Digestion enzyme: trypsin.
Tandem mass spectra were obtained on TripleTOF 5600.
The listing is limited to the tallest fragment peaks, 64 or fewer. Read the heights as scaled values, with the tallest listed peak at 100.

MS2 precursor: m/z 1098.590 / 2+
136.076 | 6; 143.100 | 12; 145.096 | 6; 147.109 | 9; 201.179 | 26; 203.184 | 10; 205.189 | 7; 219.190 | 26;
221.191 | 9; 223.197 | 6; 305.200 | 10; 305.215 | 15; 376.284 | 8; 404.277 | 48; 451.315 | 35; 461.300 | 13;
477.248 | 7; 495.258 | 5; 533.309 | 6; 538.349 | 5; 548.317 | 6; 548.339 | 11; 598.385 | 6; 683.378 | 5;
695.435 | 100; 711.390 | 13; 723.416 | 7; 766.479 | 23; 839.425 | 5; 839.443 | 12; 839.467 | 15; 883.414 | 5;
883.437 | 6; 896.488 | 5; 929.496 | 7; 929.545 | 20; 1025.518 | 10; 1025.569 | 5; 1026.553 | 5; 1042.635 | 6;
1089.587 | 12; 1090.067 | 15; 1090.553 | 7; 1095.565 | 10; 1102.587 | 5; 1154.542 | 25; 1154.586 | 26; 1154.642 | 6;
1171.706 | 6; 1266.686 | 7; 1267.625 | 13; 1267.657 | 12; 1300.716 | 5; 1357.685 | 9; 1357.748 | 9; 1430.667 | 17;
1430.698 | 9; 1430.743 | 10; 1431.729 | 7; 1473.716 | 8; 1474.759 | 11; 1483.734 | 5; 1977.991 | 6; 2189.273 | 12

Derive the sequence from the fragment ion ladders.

Taking the precursor at m/z 1098.590 with its charge of 2+, we get a neutral mass of 2195.165 Da.

y ladder (C-terminus first), start = water + proton (19.018):
y1 451.315: +432.297 = K(+304.21)
y2 598.385: +147.070 = F
y3 695.435: +97.050 = P
y4 766.479: +71.044 = A
y5 929.545: +163.066 = Y
y6 1042.635: +113.090 = L/I
y8 1300.716: +258.081 = tentatively E + E
y9 1357.748: +57.032 = G
From the last y ion to the intact peptide (MH+): 838.42 = a stretch of undetermined residues

The b ladder begins at 1.007 (a proton) and is read from the N-terminus:
b1 404.277: +403.270 = V with the terminal +304.21
b2 461.300: +57.023 = G
b3 548.339: +87.039 = S
b4 711.390: +163.051 = Y
b5 839.467: +128.077 = Q
b6 896.488: +57.021 = G
b7 1025.518: +129.030 = E
b8 1154.542: +129.024 = E
b10 1430.698: +276.156 = a gap that could be L/I + Y

The sequence assigned to this spectrum is (itraq8)-VGSYQGEEIYAPFK(itraq8), and its computed mass is 2195.172 Da. The masses do not tell L from I, so that choice is not read from the ladders.

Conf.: 99%
Fragment annotation:
695.435 → y3+
404.277 → b1+
451.315 → y1+
1154.542 → b8+
766.479 → y4+
929.545 → y5+
1090.067 → parent-NH3++
839.467 → b5+
305.215 → tag ion
461.300 → b2+
711.390 → b4+
1267.657 → b9+
1089.587 → parent-H2O++
548.339 → b3+
1025.518 → b7+
1357.748 → y9+
1430.698 → b10+
376.284 → a1+
1042.635 → y6+
598.385 → y2+
136.076 → Imm-Y
1154.642 → y7-NH3+
1300.716 → y8+
896.488 → b6+
1483.734 → b11-H2O+